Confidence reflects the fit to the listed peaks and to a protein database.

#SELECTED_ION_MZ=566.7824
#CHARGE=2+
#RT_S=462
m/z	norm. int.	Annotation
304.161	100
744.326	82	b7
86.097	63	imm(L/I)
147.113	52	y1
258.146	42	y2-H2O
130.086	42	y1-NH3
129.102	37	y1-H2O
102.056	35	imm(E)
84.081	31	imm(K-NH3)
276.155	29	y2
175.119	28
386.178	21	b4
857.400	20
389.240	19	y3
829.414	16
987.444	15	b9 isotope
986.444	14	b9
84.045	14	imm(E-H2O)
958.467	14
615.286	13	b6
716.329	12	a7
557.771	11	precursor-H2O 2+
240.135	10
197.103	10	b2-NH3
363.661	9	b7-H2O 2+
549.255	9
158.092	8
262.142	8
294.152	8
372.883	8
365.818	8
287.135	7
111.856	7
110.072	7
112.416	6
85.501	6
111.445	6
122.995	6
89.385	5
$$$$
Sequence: GRGDQTEIEK
Estimated confidence: 99%
Mods: none | Chemical formula: C45H77N15O19 | Precursor error: -1.6 ppm | Matched intensity: 66% | Cleavages seen: 5 of 9 | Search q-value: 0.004 | Observed mass: 1131.550 Da | Stretches of unproven order: G1-D4, Q5-T6

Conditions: Digest: trypsin. Fragmentation method: HCD.